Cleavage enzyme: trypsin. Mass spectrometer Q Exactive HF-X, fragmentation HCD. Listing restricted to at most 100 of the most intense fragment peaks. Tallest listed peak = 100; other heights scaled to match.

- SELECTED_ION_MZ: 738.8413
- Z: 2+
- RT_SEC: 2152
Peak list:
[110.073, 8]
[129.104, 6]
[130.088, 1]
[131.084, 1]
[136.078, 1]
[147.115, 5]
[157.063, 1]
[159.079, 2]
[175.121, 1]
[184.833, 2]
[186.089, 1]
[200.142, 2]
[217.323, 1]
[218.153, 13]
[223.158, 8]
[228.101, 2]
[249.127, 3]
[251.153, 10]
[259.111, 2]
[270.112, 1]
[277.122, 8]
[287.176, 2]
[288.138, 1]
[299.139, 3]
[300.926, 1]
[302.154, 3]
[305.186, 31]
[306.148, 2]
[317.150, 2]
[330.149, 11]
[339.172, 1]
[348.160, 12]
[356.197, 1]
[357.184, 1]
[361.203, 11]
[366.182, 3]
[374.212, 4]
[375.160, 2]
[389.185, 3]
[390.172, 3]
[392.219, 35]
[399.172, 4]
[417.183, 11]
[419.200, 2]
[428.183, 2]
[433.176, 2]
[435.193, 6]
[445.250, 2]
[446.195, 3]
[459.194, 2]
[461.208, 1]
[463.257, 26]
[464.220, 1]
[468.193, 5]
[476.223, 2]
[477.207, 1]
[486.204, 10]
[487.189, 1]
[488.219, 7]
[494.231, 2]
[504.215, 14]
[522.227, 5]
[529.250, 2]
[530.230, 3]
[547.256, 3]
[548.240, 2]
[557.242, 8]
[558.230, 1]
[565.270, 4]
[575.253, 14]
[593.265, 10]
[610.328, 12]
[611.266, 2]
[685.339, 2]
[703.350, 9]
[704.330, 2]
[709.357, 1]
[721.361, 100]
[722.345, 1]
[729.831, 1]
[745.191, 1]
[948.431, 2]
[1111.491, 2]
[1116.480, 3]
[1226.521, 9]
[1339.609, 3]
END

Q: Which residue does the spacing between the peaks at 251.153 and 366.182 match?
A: That is a gap of 115.029, so it matches aspartate (D) (residue mass 115.027).

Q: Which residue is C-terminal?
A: That is arginine (R).

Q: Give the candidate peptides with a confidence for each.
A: HLDYSQQEDWR - 0.99

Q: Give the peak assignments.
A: 110.073 [imm H] | 136.078 [imm Y] | 175.121 [y1] | 223.158 [a2] | 251.153 [b2] | 361.203 [y2] | 366.182 [b3] | 529.250 [b4] | 729.831 [p-H2O²⁺] | 948.431 [y7] | 1111.491 [y8] | 1116.480 [b9] | 1226.521 [y9] | 1339.609 [y10]

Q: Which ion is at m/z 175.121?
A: At m/z 175.121 the ion is y1, which denotes the last residue (R), charge 1+.

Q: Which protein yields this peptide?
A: carbonic anhydrase (KII88_00520, A0AB35FWV9, Leuconostoc gelidum), residues 3 to 13 (not unique: other genes encoding it, 1).